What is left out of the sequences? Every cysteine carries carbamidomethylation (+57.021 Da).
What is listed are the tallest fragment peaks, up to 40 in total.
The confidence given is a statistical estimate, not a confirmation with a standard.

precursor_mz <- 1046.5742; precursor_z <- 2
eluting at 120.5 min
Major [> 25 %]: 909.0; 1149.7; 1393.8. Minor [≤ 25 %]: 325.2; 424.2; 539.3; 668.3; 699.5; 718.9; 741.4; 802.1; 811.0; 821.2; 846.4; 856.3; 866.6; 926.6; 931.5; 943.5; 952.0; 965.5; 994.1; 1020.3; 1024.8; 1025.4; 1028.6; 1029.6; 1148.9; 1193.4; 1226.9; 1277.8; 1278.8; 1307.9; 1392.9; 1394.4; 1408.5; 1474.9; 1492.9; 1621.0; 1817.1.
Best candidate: FQPVQVDEPSVVDTVAILK(+8) - highly likely
Mods: a heavy SILAC label on K19; Elemental formula: C89[13C]6H154N20[15N]2O30; Precursor mass error: -0.2 ppm; Intensity explained: 72%; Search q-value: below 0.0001; From protein: ATP-dependent Clp protease ATP-binding subunit ClpC (clpC, Q99W78); Protein positions: 334-352; Residues the ladder does not order: F1-Q2, P3-V4, P9-V11, V12-K19
Fragment annotation:
699.5: b6
802.1: y15-H2O++
811.0: y15++
866.6: y8
909.0: y17++
926.6: b8-NH3
943.5: b8
1149.7: y11
1278.8: y12
1393.8: y13
1474.9: y14-H2O
1492.9: y14
1621.0: y15
1817.1: y17

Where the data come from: organism=Staphylococcus aureus subsp. aureus str. Newman. The enzyme used for digestion was trypsin. The data were collected using CID fragmentation. Fragment masses are of low resolution, good to about 0.5 m/z.